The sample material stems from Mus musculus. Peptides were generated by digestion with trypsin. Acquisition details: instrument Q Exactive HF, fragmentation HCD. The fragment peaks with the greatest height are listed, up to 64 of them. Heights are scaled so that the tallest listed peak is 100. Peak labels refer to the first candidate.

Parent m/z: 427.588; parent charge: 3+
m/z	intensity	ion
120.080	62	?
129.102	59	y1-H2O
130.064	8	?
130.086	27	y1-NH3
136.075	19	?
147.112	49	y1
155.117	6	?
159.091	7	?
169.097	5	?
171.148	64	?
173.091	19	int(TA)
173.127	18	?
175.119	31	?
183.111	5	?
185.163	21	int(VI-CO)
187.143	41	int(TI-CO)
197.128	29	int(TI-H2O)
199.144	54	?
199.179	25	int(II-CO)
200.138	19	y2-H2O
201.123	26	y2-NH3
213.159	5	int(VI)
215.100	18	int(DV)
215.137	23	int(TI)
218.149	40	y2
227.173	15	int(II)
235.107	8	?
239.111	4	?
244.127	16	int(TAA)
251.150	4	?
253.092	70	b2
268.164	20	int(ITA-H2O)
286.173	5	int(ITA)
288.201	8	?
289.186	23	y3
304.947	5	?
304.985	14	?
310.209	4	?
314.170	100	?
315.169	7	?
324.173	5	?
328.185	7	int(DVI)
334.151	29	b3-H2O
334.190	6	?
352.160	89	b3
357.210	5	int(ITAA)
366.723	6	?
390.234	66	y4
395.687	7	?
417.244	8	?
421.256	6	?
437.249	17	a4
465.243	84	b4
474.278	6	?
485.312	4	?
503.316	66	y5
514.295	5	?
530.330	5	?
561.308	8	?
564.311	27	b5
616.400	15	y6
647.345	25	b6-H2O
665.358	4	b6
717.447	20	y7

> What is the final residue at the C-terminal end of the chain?
K, that is, lysine.

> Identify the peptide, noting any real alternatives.
HDVIVTIITAAK
Confidence in the match: 99%